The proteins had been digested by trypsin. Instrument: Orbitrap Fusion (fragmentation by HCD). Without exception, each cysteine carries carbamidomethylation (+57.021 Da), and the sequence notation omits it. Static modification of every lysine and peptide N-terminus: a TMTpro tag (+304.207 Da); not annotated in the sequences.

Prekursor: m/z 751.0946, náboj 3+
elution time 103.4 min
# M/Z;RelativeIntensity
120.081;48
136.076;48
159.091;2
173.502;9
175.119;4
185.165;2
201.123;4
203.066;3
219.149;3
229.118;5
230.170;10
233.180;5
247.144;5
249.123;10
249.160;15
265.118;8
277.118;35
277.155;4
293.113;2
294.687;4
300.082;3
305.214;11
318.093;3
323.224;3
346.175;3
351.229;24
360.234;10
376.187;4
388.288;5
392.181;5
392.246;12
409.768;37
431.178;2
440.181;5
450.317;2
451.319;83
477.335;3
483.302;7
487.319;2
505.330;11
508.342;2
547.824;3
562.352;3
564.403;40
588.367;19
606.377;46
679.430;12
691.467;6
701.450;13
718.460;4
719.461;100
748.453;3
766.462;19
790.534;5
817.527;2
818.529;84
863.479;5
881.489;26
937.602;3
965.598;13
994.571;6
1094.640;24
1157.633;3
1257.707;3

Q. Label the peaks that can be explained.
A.
  120.081 imm(F)
  136.076 imm(Y)
  201.123 LD-CO internal
  203.066 DS internal
  219.149 VF-CO internal
  229.118 LD internal
  247.144 VF internal
  249.123 FE-CO internal
  249.160 YL-CO internal
  265.118 EY-CO internal
  277.118 FE internal
  277.155 YL internal
  293.113 EY internal
  300.082 DSD-H2O internal
  305.214 whole tag
  318.093 DSD internal
  376.187 VFE internal
  392.181 YLD internal
  392.246 b1
  431.178 LDSD internal
  440.181 FEY internal
  451.319 y1
  477.335 a2
  487.319 b2-H2O
  505.330 b2
  564.403 y2
  588.367 b3-H2O
  606.377 b3
  679.430 y3
  691.467 a4
  701.450 b4-H2O
  719.461 b4
  748.453 y4-H2O
  766.462 y4
  790.534 a5
  818.529 b5
  863.479 y5-H2O
  881.489 y5
  937.602 a6
  965.598 b6
  994.571 y6
  1094.640 b7
  1157.633 y7
  1257.707 b8

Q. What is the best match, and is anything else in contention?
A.
#1 SLTLVFEYLDSDLK | firm